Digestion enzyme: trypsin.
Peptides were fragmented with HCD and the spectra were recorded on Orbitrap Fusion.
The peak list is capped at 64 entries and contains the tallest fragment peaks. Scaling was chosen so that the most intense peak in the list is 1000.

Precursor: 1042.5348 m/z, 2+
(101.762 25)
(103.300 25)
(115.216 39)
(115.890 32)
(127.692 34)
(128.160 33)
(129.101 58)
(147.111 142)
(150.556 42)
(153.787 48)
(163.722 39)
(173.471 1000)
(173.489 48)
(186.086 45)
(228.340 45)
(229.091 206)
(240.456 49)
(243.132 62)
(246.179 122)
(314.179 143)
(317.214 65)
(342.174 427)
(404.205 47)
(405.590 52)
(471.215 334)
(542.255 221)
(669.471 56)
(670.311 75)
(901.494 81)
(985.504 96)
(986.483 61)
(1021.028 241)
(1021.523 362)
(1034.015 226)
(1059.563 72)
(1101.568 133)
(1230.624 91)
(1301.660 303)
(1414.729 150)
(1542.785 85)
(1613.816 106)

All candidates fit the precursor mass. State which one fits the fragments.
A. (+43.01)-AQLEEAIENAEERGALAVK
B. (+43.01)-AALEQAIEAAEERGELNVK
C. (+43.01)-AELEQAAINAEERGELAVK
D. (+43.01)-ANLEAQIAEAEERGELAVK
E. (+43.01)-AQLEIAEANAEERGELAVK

D; (+43.01)-ANLEAQIAEAEERGELAVK.

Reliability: high, 90%
Peak identities:
| m/z | ion |
|---|---|
| 147.11 | y1 |
| 246.18 | y2 |
| 317.21 | y3 |
| 901.49 | y8 |
| 1101.57 | y10 |
| 1230.62 | y11 |
| 1301.66 | y12 |
| 1414.73 | y13 |
| 1542.79 | y14 |
| 1613.82 | y15 |
| 985.50 | y18++ |
| 229.09 | b2 |
| 342.17 | b3 |
| 471.22 | b4 |
| 542.26 | b5 |
| 670.31 | b6 |
| 129.10 | y1-H2O |
| 314.18 | a3 |
| 1034.02 | precursor-NH3++ |
| 243.13 | int. LE |